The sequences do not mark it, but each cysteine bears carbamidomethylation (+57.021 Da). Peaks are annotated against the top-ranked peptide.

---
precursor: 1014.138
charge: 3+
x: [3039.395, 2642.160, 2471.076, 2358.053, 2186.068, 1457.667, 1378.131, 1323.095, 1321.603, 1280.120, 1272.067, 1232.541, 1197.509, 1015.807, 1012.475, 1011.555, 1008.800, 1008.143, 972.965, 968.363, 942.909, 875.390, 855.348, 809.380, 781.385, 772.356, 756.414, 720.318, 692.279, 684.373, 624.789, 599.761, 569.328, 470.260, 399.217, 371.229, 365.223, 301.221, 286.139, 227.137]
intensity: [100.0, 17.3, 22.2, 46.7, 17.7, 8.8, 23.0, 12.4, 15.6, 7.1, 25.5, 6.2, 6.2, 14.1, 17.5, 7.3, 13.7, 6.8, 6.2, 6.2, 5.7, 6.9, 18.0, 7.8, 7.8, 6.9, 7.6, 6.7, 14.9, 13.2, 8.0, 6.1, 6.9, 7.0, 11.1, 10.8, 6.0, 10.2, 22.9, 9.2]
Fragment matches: b3+ (286.14), a4+ (371.23), b4+ (399.22), b6+ (569.33), y6+ (692.28), y12-H2O++ (720.32), y7+ (855.35), b18++ (972.97), precursor-H2O+++ (1008.14), y10+ (1197.51), y22++ (1272.07), y23++ (1321.60), y24++ (1378.13), y12+ (1457.67), b20+ (2186.07), y23+ (2642.16)
Candidate: ADVIVADPHLQHGDDPYTLQYGQCGDR, 90%
Calculated mass: 3039.3781 Da; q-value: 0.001; Order not shown by the fragments: A1-V3, D7-D15, P16-Y17, L19-Q20, G22-R27

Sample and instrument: The sample under study is from Mus musculus. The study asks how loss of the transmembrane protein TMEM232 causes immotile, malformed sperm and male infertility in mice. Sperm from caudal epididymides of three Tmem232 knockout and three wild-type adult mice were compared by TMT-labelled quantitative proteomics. Sample conditions: material: sperm from caudal epididymis; time: 8 weeks old; multiplexed genotypes: Tmem232 knockout and wild type. Digestion was done with trypsin. Tandem mass spectra were obtained on timsTOF Pro. Fragment m/z values are singly charged equivalents where a charge could be assigned, and as recorded otherwise.